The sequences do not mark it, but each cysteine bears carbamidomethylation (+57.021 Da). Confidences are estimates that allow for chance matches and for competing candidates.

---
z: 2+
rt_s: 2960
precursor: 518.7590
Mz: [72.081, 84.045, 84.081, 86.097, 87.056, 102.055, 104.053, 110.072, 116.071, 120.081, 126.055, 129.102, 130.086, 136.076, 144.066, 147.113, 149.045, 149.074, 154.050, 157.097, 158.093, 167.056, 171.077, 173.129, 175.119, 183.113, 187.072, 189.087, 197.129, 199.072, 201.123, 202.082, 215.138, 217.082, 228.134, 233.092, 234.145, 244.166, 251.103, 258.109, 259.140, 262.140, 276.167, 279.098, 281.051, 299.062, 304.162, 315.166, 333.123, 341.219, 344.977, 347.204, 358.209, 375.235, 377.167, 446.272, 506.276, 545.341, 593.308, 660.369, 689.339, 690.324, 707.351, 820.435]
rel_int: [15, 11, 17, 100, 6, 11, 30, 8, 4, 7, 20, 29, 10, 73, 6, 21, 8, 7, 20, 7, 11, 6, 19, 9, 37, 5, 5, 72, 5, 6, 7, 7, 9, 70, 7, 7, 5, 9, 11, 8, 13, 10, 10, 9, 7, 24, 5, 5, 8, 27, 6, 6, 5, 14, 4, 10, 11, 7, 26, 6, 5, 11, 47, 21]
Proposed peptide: SEINSMVTR
Reliability: very strong
Runners-up: none
PTMs: none | Chemical formula: C41H73N13O16S | Monoisotopic mass: 1035.5019 Da | Precursor mass error: +1.5 ppm | Backbone bonds with an ion: 7 of 8 | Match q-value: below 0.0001 | Measured neutral mass: 1035.503 Da | Residues whose order the peaks leave open: S1-E2
Fragment matches: 72.081 = imm. V | 84.045 = imm. E-H2O | 86.097 = imm. L/I | 87.056 = imm. N | 102.055 = imm. E | 104.053 = imm. M | 158.093 = y1-NH3 | 173.129 = internal-VT-CO | 175.119 = y1 | 183.113 = internal-VT-H2O | 189.087 = a2 | 199.072 = b2-H2O | 201.123 = internal-VT | 202.082 = internal-NS | 217.082 = b2 | 228.134 = internal-IN | 259.140 = y2-NH3 | 276.167 = y2 | 315.166 = internal-INS | 333.123 = internal-NSM | 358.209 = y3-NH3 | 375.235 = y3 | 506.276 = y4 | 593.308 = y5 | 689.339 = y6-H2O | 690.324 = y6-NH3 | 707.351 = y6 | 820.435 = y7

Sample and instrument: The sample is from Staphylococcus aureus. Conditions of this sample: strain: SA191REV (sequence type 239); material: cells; medium: LB. The digesting enzyme was trypsin. The experiment used Q Exactive HF as its mass spectrometer.